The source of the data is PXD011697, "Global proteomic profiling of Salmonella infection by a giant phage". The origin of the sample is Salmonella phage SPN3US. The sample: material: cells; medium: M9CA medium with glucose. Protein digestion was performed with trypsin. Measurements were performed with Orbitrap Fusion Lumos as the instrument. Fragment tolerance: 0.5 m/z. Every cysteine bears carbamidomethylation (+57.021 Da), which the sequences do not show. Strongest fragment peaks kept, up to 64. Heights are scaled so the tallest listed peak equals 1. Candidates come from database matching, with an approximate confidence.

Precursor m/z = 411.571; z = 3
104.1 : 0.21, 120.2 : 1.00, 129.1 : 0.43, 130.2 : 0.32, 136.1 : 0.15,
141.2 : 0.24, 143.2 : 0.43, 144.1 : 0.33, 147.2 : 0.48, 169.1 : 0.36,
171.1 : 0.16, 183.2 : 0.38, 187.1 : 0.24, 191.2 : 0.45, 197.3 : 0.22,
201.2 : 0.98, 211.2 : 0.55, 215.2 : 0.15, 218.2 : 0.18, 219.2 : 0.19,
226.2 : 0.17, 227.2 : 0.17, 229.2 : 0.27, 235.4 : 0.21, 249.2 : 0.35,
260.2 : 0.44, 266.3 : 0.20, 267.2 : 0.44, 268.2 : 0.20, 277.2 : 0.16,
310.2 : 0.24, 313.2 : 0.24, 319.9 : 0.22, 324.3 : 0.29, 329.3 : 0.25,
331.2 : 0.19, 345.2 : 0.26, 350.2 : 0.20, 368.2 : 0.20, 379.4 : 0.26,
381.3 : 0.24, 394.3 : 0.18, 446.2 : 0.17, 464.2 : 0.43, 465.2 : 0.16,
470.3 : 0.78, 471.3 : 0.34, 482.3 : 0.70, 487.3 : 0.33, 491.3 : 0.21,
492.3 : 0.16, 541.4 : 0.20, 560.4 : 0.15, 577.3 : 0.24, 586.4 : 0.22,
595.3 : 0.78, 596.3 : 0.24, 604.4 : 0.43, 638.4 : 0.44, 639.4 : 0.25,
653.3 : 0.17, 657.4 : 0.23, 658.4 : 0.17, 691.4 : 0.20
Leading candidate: EHTNLPAPLLK (almost certain)
PTMs: none
Observed mass: 1231.691 Da
Order not shown by the fragments: E1-H2, P8-L9
Fragment annotation:
104.1 : 0.21 ?, 120.2 : 1.00 ?, 129.1 : 0.43 y1-H2O, 130.2 : 0.32 ?, 136.1 : 0.15 ?,
141.2 : 0.24 ?, 143.2 : 0.43 ?, 144.1 : 0.33 ?, 147.2 : 0.48 y1, 169.1 : 0.36 ?,
171.1 : 0.16 ?, 183.2 : 0.38 ?, 187.1 : 0.24 ?, 191.2 : 0.45 ?, 197.3 : 0.22 ?,
201.2 : 0.98 ?, 211.2 : 0.55 ?, 215.2 : 0.15 ?, 218.2 : 0.18 ?, 219.2 : 0.19 ?,
226.2 : 0.17 ?, 227.2 : 0.17 ?, 229.2 : 0.27 ?, 235.4 : 0.21 ?, 249.2 : 0.35 b2-H2O,
260.2 : 0.44 y2, 266.3 : 0.20 ?, 267.2 : 0.44 b2, 268.2 : 0.20 ?, 277.2 : 0.16 ?,
310.2 : 0.24 ?, 313.2 : 0.24 ?, 319.9 : 0.22 y6²⁺, 324.3 : 0.29 ?, 329.3 : 0.25 ?,
331.2 : 0.19 ?, 345.2 : 0.26 ?, 350.2 : 0.20 b3-H2O, 368.2 : 0.20 b3, 379.4 : 0.26 ?,
381.3 : 0.24 ?, 394.3 : 0.18 ?, 446.2 : 0.17 ?, 464.2 : 0.43 b4-H2O, 465.2 : 0.16 ?,
470.3 : 0.78 y4, 471.3 : 0.34 ?, 482.3 : 0.70 b4, 487.3 : 0.33 b9²⁺, 491.3 : 0.21 ?,
492.3 : 0.16 ?, 541.4 : 0.20 y5, 560.4 : 0.15 ?, 577.3 : 0.24 b5-H2O, 586.4 : 0.22 ?,
595.3 : 0.78 b5, 596.3 : 0.24 b5 M+1, 604.4 : 0.43 ?, 638.4 : 0.44 y6, 639.4 : 0.25 ?,
653.3 : 0.17 ?, 657.4 : 0.23 ?, 658.4 : 0.17 ?, 691.4 : 0.20 ?